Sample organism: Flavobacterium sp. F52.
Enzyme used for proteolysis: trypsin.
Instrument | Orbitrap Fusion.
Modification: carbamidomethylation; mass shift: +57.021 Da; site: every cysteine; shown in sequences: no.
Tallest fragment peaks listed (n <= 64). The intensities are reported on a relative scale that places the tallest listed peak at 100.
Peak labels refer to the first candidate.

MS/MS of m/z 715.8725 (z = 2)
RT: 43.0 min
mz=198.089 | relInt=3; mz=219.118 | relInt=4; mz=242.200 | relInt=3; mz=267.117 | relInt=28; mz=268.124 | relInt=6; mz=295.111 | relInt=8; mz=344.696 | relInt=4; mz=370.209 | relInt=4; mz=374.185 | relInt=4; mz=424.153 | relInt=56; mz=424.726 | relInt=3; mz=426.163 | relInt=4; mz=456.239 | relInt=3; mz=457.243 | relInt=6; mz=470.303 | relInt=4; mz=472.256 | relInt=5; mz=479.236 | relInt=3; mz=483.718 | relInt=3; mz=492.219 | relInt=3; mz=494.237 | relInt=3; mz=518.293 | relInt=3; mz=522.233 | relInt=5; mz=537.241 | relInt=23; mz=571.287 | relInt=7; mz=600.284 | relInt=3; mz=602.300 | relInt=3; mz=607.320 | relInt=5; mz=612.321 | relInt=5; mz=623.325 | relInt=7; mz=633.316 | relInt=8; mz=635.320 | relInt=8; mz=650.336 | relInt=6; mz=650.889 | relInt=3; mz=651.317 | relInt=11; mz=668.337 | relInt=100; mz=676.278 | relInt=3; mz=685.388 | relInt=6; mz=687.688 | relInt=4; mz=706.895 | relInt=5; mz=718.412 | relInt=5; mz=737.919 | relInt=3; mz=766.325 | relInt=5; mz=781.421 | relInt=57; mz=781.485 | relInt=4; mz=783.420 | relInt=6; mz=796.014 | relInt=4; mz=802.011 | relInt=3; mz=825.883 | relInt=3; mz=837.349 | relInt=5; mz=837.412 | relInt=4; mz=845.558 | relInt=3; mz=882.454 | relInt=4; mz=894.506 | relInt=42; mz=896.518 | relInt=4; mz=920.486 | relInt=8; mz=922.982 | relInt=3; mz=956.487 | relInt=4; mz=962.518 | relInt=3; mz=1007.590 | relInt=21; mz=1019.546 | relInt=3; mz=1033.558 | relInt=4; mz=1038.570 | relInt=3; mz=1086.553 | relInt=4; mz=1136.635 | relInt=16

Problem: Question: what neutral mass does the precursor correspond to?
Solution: 1429.730 Da, calculated as (m/z − 1.00728) × 2.

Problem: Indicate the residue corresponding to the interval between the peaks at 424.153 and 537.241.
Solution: For a gap of 113.088, the match is leucine or isoleucine (L/I), with residue mass 113.084.

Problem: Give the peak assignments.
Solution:
457.243	y3
571.287	y4
668.337	y5
781.421	y6
894.506	y7
1007.590	y8
1136.635	y9
295.111	b2
424.153	b3
537.241	b4
651.317	y5-NH3
956.487	b8-H2O
267.117	a2
472.256	int LPNF
522.233	int PNFY

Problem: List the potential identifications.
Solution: YMELLLPNFYK
Confidence: 0.99
Other possibilities: none

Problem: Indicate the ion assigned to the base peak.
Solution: m/z 668.337 is y5: the last 5 residues (PNFYK), charge 1+.

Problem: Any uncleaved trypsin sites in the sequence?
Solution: No, none.

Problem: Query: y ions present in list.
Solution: y3, y4, y5, y6, y7, y8 and y9.